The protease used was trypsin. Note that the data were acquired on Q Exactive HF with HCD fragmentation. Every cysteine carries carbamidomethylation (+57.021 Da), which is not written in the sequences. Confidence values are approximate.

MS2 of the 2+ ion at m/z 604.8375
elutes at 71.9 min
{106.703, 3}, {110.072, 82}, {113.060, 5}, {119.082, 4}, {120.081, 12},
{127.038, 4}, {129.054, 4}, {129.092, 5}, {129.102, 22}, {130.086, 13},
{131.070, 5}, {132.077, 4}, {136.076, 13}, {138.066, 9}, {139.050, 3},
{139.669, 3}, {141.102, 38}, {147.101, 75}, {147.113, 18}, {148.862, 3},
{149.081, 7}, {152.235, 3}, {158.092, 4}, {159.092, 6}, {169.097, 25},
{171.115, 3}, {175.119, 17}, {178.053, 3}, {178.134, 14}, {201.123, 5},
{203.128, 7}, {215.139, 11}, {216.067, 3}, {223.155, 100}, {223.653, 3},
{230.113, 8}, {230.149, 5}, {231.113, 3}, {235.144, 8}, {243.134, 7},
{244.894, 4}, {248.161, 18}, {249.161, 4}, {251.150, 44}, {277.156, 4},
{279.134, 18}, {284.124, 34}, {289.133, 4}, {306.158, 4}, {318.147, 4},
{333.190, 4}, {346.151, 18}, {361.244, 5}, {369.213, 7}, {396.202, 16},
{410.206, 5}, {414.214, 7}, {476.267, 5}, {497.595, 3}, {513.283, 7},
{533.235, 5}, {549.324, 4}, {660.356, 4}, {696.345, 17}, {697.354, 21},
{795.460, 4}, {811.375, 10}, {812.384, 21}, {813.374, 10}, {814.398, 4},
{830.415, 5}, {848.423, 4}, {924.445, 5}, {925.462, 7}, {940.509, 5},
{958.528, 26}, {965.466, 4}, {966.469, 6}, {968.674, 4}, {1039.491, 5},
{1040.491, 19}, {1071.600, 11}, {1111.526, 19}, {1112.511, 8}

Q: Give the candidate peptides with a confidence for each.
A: HIYVFSTLTK
Match probability: 99%
Next best: -

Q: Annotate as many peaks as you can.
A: 147.11 y1, 248.16 y2, 361.24 y3, 549.32 y5, 795.46 y7, 958.53 y8, 1071.60 y9, 251.15 b2, 414.21 b3, 513.28 b4, 660.36 b5, 848.42 b7, 129.10 y1-H2O, 130.09 y1-NH3, 230.15 y2-H2O, 940.51 y8-H2O, 396.20 b3-H2O, 830.42 b7-H2O, 223.16 a2, 410.21 int(YVF), 110.07 Imm-H, 120.08 Imm-F, 136.08 Imm-Y

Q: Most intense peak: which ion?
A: m/z 223.155, ion a2, the first 2 residues (HI), charge 1+, minus CO.